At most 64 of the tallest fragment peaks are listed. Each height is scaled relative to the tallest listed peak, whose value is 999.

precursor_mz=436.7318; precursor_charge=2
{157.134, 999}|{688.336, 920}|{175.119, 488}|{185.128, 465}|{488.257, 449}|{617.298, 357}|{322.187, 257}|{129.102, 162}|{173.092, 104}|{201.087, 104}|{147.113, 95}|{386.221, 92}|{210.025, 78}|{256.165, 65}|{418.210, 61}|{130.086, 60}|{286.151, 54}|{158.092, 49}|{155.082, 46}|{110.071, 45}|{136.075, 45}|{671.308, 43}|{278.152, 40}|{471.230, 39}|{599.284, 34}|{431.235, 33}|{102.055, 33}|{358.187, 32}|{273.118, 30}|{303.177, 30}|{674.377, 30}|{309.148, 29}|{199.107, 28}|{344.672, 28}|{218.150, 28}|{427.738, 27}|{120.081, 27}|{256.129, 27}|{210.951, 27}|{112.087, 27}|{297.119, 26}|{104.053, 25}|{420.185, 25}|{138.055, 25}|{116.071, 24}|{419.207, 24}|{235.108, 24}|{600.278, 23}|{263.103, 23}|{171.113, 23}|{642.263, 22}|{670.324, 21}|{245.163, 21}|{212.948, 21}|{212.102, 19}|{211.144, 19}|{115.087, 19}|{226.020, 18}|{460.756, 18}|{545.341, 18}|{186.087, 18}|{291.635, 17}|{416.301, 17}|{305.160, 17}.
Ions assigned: {"157.134": "a2", "688.336": "y6", "175.119": "y1", "185.128": "b2", "488.257": "y4", "617.298": "y5", "173.092": "int. AE-CO", "201.087": "int. AE", "256.165": "b3", "286.151": "y2-NH3", "158.092": "y1-NH3", "671.308": "y6-NH3", "471.230": "y4-NH3", "599.284": "y5-H2O", "431.235": "y3", "102.055": "immonium E", "303.177": "y2", "344.672": "y6++", "112.087": "immonium R-NH3", "600.278": "y5-NH3", "670.324": "y6-H2O", "186.087": "int. GQ"}
Match: ALAEGQQR
Probability: 0.99
Mods: none
Theoretical neutral mass: 871.4512 Da
Mass error: -2.4 ppm
Bonds covered: 6 of 7
Neutral mass: 871.449 Da
Order taken from the database: A1-L2

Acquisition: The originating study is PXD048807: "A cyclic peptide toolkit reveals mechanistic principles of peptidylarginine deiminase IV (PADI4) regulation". Sample organism: Mus musculus. Sample conditions: strain: E14 mouse embryonic stem cells; material: cell lysate; genotype: stable expression of human PADI4; extract: cyclic peptide pull-down. Digestion was done with trypsin. How were the spectra acquired? On Q Exactive, using HCD.